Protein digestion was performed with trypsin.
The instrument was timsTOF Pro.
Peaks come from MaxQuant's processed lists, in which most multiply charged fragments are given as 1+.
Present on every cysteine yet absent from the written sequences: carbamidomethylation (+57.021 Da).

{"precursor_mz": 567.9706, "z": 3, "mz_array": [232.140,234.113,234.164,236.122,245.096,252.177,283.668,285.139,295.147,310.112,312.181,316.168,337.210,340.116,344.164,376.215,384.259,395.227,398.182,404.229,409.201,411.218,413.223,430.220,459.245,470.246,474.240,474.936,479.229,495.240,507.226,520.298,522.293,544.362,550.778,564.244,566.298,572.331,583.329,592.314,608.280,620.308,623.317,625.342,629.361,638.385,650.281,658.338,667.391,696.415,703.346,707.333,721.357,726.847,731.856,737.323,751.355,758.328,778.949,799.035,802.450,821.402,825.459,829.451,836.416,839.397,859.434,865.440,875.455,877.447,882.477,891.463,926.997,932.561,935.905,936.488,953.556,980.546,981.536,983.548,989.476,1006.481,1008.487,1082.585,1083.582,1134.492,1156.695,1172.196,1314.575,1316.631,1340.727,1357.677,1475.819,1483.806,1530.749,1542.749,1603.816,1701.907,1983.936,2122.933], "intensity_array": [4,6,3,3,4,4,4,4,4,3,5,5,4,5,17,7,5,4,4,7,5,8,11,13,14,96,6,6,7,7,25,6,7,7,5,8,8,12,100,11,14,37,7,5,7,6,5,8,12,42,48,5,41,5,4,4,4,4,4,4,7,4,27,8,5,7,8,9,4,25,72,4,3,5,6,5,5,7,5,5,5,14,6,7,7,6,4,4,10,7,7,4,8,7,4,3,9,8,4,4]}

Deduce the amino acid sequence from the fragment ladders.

At charge 3+, a precursor m/z of 567.9706 gives a neutral mass of 1700.890 Da.

y ladder, read from the C-terminal end, beginning with water plus a proton (19.018):
y2 312.181: +293.163 = a gap that may be H + R (this step gives no order)
y3 413.223: +101.042 = T
y4 470.246: +57.023 = G
y5 583.329: +113.083 = L/I
y6 696.415: +113.086 = L/I
y7 825.459: +129.044 = E
y8 882.477: +57.018 = G
y9 981.536: +99.059 = V
y10 1082.585: +101.049 = T
MH+ - last y ion: 619.31 = a stretch that the mass alone does not identify

b series read N-terminus first; origin at a proton (1.007):
b2 245.096: +244.089 = a gap that may be D + E, or M(+15.99) + P (this step gives no order)
b3 344.164: +99.068 = V
b4 507.226: +163.062 = Y
b5 620.308: +113.082 = L/I
b6 721.357: +101.049 = T
b? 877.447: +156.090 = a gap that may be R, or G + V (this step gives no order)
b? 1006.481: +129.034 = E

What the steps support is <244.089>VYLTVGELLGT<293.163>; they leave the rest open. L stands for leucine or isoleucine, which have the same mass.

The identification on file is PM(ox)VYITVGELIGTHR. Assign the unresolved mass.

244.089: PM(ox), 244.088 by calculation
293.163: HR, 293.160 by calculation
The peptide's calculated mass is 1700.892 Da.

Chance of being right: 0.99
Peak labels: 245.096 -> b2; 295.147 -> y2-17; 312.181 -> y2; 316.168 -> a3; 344.164 -> b3; 404.229 -> y7-18(2+); 413.223 -> y3; 470.246 -> y4; 479.229 -> a4; 507.226 -> b4; 566.298 -> y5-17; 583.329 -> y5; 592.314 -> a5; 620.308 -> b5; 696.415 -> y6; 703.346 -> b6-18; 721.357 -> b6; 825.459 -> y7; 859.434 -> b8-18; 865.440 -> y8-17; 877.447 -> b8; 882.477 -> y8; 981.536 -> y9; 1006.481 -> b9; 1082.585 -> y10; 1083.582 -> y10 iso1; 1340.727 -> y12-18